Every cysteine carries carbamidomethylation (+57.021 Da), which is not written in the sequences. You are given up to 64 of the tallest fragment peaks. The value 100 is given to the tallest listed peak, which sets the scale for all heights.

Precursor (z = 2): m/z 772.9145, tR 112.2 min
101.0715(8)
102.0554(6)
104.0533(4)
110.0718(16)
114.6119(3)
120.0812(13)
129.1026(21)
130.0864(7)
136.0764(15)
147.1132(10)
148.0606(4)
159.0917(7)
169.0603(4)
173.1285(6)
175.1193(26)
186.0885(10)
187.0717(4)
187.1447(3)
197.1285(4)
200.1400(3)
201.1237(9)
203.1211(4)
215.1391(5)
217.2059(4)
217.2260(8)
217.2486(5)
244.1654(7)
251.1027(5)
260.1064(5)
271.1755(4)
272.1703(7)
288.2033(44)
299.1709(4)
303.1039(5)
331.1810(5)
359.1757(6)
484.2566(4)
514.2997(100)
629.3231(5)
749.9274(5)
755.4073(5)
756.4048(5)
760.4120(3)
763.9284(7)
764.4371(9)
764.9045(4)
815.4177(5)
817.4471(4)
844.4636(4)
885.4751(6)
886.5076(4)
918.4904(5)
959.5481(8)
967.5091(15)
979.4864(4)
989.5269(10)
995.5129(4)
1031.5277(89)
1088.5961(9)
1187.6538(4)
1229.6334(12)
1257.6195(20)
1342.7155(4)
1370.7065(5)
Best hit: GQLSFNLRDPELR
Confidence: almost certain, 99%
Also possible: nothing close
Modifications: none; Calculated mass: 1543.8107 Da; Error: +2.4 ppm; Bonds covered: 6 of 12; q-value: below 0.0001; Taxon: Homo sapiens; Precursor neutral mass: 1543.814 Da; Order not fixed by the main ion series: G1-Q2, S4-R8, P10-E11
Annotated peaks:
ion	m/z
y1	175.1193
y2	288.2033
y4	514.2997
y5	629.3231
b2	186.0885
b3	299.1709
b9	1031.5277
b11	1257.6195
b12	1370.7065
y10-NH3	1229.6334
y11-NH3	1342.7155
b2-NH3	169.0603
a3	271.1755
internal LS-CO	173.1285
internal LS	201.1237
Imm-Q	101.0715
Imm-E	102.0554
Imm-F	120.0812

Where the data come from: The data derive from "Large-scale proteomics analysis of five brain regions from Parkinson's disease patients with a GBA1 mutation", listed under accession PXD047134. The biological source of the sample is Homo sapiens. Conditions of this sample: material: brain tissue; clinical group: idiopathic Parkinson's disease. Digestion: trypsin. The instrument in this experiment was Q Exactive HF; ions were fragmented by HCD.